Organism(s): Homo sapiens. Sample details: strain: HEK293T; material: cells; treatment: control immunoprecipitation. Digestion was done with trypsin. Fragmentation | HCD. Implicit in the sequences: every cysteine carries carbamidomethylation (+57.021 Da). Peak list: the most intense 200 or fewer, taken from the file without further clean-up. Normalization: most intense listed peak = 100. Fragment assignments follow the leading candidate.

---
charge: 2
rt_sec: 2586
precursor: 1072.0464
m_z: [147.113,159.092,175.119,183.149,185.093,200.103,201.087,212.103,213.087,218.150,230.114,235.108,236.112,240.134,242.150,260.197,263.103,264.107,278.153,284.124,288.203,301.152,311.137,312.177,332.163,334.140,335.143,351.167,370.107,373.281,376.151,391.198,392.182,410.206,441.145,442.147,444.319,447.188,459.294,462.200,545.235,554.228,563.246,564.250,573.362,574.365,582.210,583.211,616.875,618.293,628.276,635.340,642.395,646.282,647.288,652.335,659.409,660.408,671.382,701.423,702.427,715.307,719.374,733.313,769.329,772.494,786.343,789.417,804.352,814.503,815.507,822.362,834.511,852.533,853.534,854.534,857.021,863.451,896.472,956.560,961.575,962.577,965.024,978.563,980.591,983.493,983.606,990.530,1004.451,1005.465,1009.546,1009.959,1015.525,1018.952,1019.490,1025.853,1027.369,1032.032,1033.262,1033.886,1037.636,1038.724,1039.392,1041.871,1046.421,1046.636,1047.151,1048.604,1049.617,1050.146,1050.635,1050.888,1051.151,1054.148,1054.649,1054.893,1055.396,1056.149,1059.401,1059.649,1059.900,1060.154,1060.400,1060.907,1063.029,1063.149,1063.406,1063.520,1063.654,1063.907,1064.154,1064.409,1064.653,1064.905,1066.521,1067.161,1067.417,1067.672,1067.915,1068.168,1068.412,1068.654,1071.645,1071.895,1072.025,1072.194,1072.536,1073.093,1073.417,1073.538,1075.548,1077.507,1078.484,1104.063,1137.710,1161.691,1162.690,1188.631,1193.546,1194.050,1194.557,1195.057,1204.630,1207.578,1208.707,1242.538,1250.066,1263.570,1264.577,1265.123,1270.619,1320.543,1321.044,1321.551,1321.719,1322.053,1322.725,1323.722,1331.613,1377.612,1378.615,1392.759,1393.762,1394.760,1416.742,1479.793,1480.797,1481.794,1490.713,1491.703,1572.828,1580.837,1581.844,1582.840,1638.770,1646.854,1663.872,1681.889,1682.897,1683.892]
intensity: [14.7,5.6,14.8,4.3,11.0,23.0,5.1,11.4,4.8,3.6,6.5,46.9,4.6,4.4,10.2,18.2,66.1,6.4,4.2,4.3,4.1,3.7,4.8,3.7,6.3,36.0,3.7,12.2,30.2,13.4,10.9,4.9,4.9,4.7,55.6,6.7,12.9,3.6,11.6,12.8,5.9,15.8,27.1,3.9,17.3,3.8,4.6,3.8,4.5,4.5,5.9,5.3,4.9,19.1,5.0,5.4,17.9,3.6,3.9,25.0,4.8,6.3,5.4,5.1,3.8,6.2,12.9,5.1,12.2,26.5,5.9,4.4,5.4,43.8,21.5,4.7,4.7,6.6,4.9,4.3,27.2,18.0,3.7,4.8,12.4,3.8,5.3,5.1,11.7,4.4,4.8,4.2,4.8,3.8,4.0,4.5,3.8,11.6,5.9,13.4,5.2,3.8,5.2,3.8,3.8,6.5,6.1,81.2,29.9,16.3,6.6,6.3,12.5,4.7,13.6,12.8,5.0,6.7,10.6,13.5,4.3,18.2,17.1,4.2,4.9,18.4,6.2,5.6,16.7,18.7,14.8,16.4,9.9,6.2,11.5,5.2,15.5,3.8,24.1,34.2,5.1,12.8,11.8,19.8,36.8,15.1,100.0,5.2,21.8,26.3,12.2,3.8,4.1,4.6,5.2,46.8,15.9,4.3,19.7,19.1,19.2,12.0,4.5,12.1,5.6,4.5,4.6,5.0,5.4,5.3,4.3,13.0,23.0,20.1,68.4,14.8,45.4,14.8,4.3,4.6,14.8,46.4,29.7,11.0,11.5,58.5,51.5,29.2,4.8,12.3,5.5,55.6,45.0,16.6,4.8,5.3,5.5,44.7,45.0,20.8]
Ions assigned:
  147.113 y1
  260.197 y2
  373.281 y3
  444.319 y4
  573.362 y5
  701.423 y6
  814.503 y7
  961.575 y8
  1048.604 y9
  1161.691 y10
  1321.719 y11
  1392.759 y12
  1479.793 y13
  1580.837 y14
  1681.889 y15
  263.103 b2
  334.140 b3
  462.200 b4
  563.246 b5
  822.362 b8
  1663.872 y15-H2O
  896.472 y16-H2O(2+)
  545.235 b5-H2O
  646.282 b6-H2O
  733.313 b7-H2O
  804.352 b8-H2O
  235.108 a2
  1063.029 parent-H2O(2+)
  200.103 internal AQ
  201.087 internal EA
  212.103 internal QT-H2O
  230.114 internal QT
  242.150 internal IQ
  301.152 internal AQT
  236.112 a2 iso1
  264.107 b2 iso1
  335.143 b3 iso1
  564.250 b5 iso1
  574.365 y5 iso1
  647.288 b6-H2O iso1
  702.427 y6 iso1
  815.507 y7 iso1
  962.577 y8 iso1
  1162.690 y10 iso1
  1322.725 y11 iso1
  1323.722 y11 iso2
  1393.762 y12 iso1
  1394.760 y12 iso2
  1480.797 y13 iso1
  1481.794 y13 iso2
  1581.844 y14 iso1
  1582.840 y14 iso2
  1682.897 y15 iso1
  1683.892 y15 iso2
Sequence: DFAQTTSACLSFIQEALLK [99%]
Calculated mass: 2142.0667 Da; Precursor error: +5.4 ppm; Explained intensity: 45%; Backbone bonds with an ion: 17 of 18; Species: Homo sapiens; Stretches of unproven order: D1-F2